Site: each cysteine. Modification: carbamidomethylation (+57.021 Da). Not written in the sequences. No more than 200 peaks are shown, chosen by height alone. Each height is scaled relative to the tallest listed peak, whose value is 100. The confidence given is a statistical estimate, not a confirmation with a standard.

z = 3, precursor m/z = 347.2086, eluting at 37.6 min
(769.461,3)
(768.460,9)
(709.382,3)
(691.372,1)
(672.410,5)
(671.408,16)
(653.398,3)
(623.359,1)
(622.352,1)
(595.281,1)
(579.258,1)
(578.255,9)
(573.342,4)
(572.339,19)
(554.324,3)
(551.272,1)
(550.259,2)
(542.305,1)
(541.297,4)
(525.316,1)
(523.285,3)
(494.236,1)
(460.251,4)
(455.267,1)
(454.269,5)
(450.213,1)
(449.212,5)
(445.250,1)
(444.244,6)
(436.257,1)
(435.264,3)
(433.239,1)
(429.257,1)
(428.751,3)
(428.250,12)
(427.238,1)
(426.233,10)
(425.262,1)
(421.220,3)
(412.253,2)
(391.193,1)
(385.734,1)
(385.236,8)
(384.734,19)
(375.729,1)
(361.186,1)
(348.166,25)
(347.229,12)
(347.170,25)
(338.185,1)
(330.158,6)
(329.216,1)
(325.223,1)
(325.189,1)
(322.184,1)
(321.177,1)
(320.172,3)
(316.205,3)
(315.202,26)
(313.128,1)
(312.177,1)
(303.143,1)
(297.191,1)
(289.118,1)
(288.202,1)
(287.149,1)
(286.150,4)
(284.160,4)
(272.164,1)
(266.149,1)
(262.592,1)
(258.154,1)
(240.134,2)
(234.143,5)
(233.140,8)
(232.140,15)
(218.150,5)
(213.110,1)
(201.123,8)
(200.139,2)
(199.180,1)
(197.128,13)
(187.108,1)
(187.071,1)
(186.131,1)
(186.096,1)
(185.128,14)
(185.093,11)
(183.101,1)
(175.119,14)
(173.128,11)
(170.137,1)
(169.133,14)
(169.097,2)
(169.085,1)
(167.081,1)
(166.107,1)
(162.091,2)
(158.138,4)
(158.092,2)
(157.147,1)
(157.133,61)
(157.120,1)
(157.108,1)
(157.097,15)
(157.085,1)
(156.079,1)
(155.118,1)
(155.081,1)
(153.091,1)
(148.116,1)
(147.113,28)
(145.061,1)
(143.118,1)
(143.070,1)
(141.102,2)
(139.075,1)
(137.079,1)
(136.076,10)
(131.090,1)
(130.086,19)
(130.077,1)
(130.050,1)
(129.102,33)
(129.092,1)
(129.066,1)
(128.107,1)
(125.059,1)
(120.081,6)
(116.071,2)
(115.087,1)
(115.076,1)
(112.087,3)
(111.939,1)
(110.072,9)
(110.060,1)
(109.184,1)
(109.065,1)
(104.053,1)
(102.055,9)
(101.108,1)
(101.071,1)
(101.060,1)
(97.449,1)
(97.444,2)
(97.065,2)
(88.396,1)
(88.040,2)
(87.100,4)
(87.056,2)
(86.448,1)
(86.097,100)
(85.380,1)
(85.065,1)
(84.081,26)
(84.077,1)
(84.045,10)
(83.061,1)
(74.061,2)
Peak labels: 74.061 -> y1++ | 84.045 -> immonium E-H2O | 84.081 -> immonium K-NH3 | 86.097 -> immonium L/I | 87.100 -> immonium L/I M+1 | 101.108 -> immonium K | 102.055 -> immonium E | 129.102 -> y1-H2O+ | 130.086 -> y1-NH3+ | 131.090 -> y1-NH3+ M+1 | 141.102 -> internal PA-CO | 147.113 -> y1+ | 148.116 -> y1+ M+1 | 157.097 -> internal SP-CO | 157.133 -> a2+ | 158.138 -> a2+ M+1 | 167.081 -> internal SP-H2O | 169.097 -> internal PA | 169.133 -> internal PV-CO | 170.137 -> internal PV-CO M+1 | 185.093 -> internal SP | 185.128 -> b2+ | 186.096 -> internal SP M+1 | 186.131 -> b2+ M+1 | 197.128 -> internal PV | 200.139 -> y2-H2O+ | 201.123 -> y2-NH3+ | 218.150 -> y2+ | 266.149 -> internal SPV-H2O | 284.160 -> internal SPV | 297.191 -> y3-H2O+ | 315.202 -> y3+ | 316.205 -> y3+ M+1 | 325.223 -> internal PVK | 375.729 -> y7-H2O++ | 384.734 -> y7++ | 385.236 -> y7++ M+1 | 385.734 -> y7++ M+2 | 412.253 -> internal SPVK | 426.233 -> y4-H2O+ | 427.238 -> y4-H2O+ M+1 | 428.250 -> y8++ | 428.751 -> y8++ M+1 | 429.257 -> y8++ M+2 | 444.244 -> y4+ | 445.250 -> y4+ M+1 | 454.269 -> internal PVKE | 554.324 -> y5-H2O+ | 572.339 -> y5+ | 573.342 -> y5+ M+1 | 622.352 -> internal PVKEPA | 653.398 -> y6-H2O+ | 671.408 -> y6+ | 672.410 -> y6+ M+1 | 768.460 -> y7+ | 769.461 -> y7+ M+1
Peptide call: ALSPVKEPAK (0.99)
Molecular formula: C47H82N12O14 | Calculated mass: 1038.6073 Da | Precursor mass error: -3.2 ppm | Intensity explained: 67% | Backbone bonds with an ion: 8 of 9 | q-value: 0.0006 | From protein: Synaptopodin (Synpo, Q8CC35) | Residues: 803-812 | Residues whose order the peaks leave open: A1-L2

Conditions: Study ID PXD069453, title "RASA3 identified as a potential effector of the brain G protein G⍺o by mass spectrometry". Organism of origin: Mus musculus. Conditions of this sample: material: whole brain lysate immunoprecipitate; treatment: anti-Gαo IP, GDP; dose: 100 µM nucleotide; extract: gel plug in-gel tryptic digest. Proteins were digested with trypsin. Instrument used: Q Exactive Plus. Fragmentation used: HCD.